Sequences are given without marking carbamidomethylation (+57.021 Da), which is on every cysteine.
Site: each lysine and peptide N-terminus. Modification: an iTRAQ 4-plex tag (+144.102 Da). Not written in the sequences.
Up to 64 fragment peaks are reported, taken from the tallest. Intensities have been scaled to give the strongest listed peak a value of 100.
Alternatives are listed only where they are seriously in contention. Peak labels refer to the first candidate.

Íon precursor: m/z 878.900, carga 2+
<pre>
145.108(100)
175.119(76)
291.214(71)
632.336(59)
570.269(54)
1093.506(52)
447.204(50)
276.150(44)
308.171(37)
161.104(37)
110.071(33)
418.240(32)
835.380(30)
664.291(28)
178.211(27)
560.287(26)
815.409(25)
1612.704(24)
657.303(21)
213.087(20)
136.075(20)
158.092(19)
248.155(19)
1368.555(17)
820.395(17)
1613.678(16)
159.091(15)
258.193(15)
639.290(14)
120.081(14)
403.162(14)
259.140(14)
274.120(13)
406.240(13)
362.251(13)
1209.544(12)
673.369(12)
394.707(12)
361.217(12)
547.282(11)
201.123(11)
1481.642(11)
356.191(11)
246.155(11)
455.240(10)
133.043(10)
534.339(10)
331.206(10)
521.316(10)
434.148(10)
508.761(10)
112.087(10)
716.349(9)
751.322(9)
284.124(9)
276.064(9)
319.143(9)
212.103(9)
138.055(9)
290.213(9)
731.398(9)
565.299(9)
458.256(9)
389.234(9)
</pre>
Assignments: 175.12 [y1+ +R], 418.24 [y4+ +AAT], 547.28 [y5+ +E], 820.40 [y7+ +CI], 1093.51 [y9+ +SW], 1368.56 [y11+ +CD], 276.15 [b1+ +M], 389.23 [b2+ +L], 664.29 [b4+ +CD], 751.32 [b5+ +S], 1481.64 [b11+], 158.09 [y1-NH3+], 259.14 [y2-NH3+], 248.16 [a1+], 403.16 [int. CIE], 434.15 [int. SWC], 112.09 [imm(R-NH3)], 133.04 [imm(C(cam))], 159.09 [imm(W)], 145.11 [tag ion]
Peptide candidates:
1. MLCDSWCIEAATR, 99%
Modifications: only the fixed ones
Molecular formula: C70[13C]3H117N20[15N]O23S3
Monoisotopic mass: 1755.7864 Da
Intensity explained: 38%
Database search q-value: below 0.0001
Source protein: Very long-chain specific acyl-CoA dehydrogenase, mitochondrial (Acadvl, P50544)
Taxon: Mus musculus
Observed mass: 1755.785 Da

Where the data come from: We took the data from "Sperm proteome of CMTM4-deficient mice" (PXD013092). Material from Mus musculus was analysed. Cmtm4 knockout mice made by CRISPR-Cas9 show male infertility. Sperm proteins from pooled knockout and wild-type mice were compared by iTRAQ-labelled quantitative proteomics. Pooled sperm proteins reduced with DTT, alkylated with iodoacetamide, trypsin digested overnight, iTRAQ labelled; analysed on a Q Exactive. The sample: material: sperm; itraq mix: Cmtm4 knockout and wild type. Proteolysis was carried out with trypsin. MS instrument: Q Exactive.